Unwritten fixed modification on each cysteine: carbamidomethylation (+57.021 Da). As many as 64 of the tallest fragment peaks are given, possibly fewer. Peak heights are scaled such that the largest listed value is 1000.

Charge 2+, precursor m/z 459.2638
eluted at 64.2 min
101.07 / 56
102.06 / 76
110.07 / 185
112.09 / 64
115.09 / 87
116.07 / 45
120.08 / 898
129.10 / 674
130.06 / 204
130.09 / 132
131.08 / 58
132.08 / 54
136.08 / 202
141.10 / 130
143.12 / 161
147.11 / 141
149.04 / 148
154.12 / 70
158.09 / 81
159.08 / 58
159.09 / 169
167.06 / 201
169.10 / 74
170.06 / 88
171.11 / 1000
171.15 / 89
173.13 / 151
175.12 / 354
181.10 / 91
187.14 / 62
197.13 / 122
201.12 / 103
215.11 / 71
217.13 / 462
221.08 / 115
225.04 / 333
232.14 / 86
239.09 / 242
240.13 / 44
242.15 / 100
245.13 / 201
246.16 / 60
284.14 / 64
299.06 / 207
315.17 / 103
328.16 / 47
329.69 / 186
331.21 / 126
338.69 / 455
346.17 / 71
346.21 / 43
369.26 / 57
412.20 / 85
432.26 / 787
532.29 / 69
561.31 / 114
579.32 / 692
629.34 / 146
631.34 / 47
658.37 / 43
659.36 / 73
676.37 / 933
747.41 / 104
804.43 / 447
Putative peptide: LGAPFTVGR
Estimated confidence: 99%
Formula: C42H68N12O11
Theoretical neutral mass: 916.5131 Da
Error: -0.0 ppm
Matched intensity: 63%
Bond coverage: 8 of 8
Source protein: HLA class II histocompatibility antigen, DO beta chain (HLA-DOB, P13765)
Location: 111-119
Peak labels:
101.07 / 56 unknown
102.06 / 76 unknown
110.07 / 185 unknown
112.09 / 64 Imm-R-NH3
115.09 / 87 unknown
116.07 / 45 unknown
120.08 / 898 Imm-F
129.10 / 674 unknown
130.06 / 204 unknown
130.09 / 132 unknown
131.08 / 58 unknown
132.08 / 54 unknown
136.08 / 202 unknown
141.10 / 130 int. AP-CO
143.12 / 161 a2
147.11 / 141 unknown
149.04 / 148 unknown
154.12 / 70 unknown
158.09 / 81 y1-NH3
159.08 / 58 unknown
159.09 / 169 unknown
167.06 / 201 unknown
169.10 / 74 int. AP
170.06 / 88 unknown
171.11 / 1000 b2
171.15 / 89 unknown
173.13 / 151 int. TV-CO
175.12 / 354 y1
181.10 / 91 unknown
187.14 / 62 unknown
197.13 / 122 unknown
201.12 / 103 int. TV
215.11 / 71 y2-NH3
217.13 / 462 int. PF-CO
221.08 / 115 unknown
225.04 / 333 unknown
232.14 / 86 y2
239.09 / 242 unknown
240.13 / 44 unknown
242.15 / 100 b3
245.13 / 201 int. PF
246.16 / 60 unknown
284.14 / 64 unknown
299.06 / 207 unknown
315.17 / 103 unknown
328.16 / 47 int. PFT-H2O
329.69 / 186 y6-H2O 2+
331.21 / 126 y3
338.69 / 455 y6 2+
346.17 / 71 int. PFT
346.21 / 43 unknown
369.26 / 57 unknown
412.20 / 85 unknown
432.26 / 787 y4
532.29 / 69 unknown
561.31 / 114 y5-H2O
579.32 / 692 y5
629.34 / 146 unknown
631.34 / 47 unknown
658.37 / 43 y6-H2O
659.36 / 73 unknown
676.37 / 933 y6
747.41 / 104 y7
804.43 / 447 y8

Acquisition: Organism: Homo sapiens. Conditions of this sample: material: peripheral blood mononuclear cells; treatment: inflammatory stimulation plus dexamethasone; extract: cytoplasmic proteins. Proteolysis: trypsin. Frag. method: HCD.